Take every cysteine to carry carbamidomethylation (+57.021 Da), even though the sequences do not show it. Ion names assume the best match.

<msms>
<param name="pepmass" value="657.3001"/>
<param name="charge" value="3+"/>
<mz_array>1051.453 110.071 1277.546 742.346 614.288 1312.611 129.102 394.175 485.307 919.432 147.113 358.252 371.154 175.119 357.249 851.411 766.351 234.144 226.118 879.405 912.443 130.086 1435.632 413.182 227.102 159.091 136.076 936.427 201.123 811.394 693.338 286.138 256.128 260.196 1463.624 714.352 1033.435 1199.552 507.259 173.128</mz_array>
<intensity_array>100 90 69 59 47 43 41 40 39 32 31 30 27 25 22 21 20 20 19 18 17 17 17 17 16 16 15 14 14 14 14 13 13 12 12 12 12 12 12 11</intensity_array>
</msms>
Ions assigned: 147.113 is y1, 234.144 is y2, 394.175 is y3, 507.259 is y4, 693.338 is y5, 919.432 is y7, 614.288 is b6, 742.346 is b8, 879.405 is b9, 936.427 is b10, 1051.453 is b11, 1277.546 is b13, 1463.624 is b14, 129.102 is y1-H2O, 130.086 is y1-NH3, 1033.435 is b11-H2O, 714.352 is a8, 851.411 is a9, 1435.632 is a14, 227.102 is int(PE), 286.138 is int(EGV), 413.182 is int(PEW), 110.071 is immonium H, 159.091 is immonium W
Candidate peptides:
1. RGEGVDAGHGDPEWICSK (almost certain, 99%)
Modified residues: only the fixed ones
Molecular formula: C82H124N26O29S
Matched intensity: 69%
Cleavages seen: 10 of 17
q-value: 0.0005
Cleavage: one end was not made by the enzyme
Order taken from the database: R1-D6, A7-G8, P12-E13

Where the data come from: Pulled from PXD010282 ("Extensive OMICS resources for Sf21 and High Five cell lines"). Organisms in this study: Spodoptera frugiperda and Trichoplusia ni. The sample: strain: Sf21; material: cells; extract: tryptic peptides, high pH reversed-phase prefractionated; method: MaxQuant Andromeda peak list, HCD FTMS. Proteolysis was carried out with trypsin. Peaks come from MaxQuant's processed lists, in which most multiply charged fragments are given as 1+.